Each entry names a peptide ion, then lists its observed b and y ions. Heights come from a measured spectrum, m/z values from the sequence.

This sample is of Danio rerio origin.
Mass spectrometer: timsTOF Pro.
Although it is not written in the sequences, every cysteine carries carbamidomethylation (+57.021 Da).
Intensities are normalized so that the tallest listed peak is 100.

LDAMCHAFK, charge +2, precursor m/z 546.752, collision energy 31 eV
229.118	57	b2
294.181	23	y2
300.155	41	b3
365.218	55	y3
431.196	11	b4
502.277	100	y4
591.227	50	b5
662.308	80	y5
728.285	62	b6
793.348	29	y6
799.323	33	b7
864.385	77	y7
979.412	27	y8

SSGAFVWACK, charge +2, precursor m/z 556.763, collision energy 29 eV
232.093	25	b3
303.130	22	b4
307.143	22	y2
378.181	100	y3
450.198	14	b5
549.267	9	b6
564.260	85	y4
663.328	59	y5
735.346	11	b7
810.397	50	y6
881.434	14	y7
938.455	13	y8
966.414	3	b9
1025.487	10	y9

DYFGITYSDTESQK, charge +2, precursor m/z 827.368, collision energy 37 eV
275.171	32	y2
279.098	61	b2
362.203	9	y3
426.166	51	b3
483.187	100	b4
491.246	28	y4
592.294	19	y5
596.271	41	b5
697.319	49	b6
707.321	82	y6
794.353	73	y7
860.383	22	b7
957.416	47	y8
1058.464	58	y9
1171.548	22	y10
1228.569	21	y11
1375.638	9	y12

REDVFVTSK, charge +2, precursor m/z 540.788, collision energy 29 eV
234.145	25	y2
286.151	20	b2
335.193	68	y3
401.178	18	b3
434.261	23	y4
500.246	69	b4
647.315	100	b5
680.398	19	y6
746.383	33	b6
795.425	11	y7
847.431	58	b7
924.467	14	y8
934.463	32	b8

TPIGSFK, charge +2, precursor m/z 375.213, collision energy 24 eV
294.181	59	y2
369.213	36	b4
381.213	60	y3
438.235	76	y4
551.319	100	y5
603.314	9	b6
648.372	31	y6

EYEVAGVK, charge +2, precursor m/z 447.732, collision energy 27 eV
293.113	36	b2
374.240	100	y4
422.156	41	b3
473.308	65	y5
521.224	15	b4
592.261	26	b5
602.351	57	y6
748.351	28	b7

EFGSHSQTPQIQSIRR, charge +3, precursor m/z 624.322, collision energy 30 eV
277.118	22	b2
386.743	59	y6++
421.172	48	b4
437.688	46	b8++
444.304	12	y3
499.299	59	y8++
531.336	36	y4
549.823	46	y9++
558.231	54	b5
613.852	100	y10++
645.263	25	b6
657.368	54	y11++
659.395	20	y5
725.897	51	y12++
769.413	14	y13++
772.479	9	y6
773.321	35	b7
797.924	75	y14++
848.924	52	b15++
871.458	11	y15++
874.369	23	b8
900.537	32	y7

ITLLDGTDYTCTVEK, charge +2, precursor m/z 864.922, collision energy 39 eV
276.155	13	y2
328.223	79	b3
375.224	89	y3
441.307	50	b4
476.271	14	y4
556.334	17	b5
613.356	73	b6
636.302	43	y5
714.403	80	b7
737.350	100	y6
900.413	36	y7
992.494	13	b9
1015.440	66	y8
1288.536	47	y11
1354.620	13	b12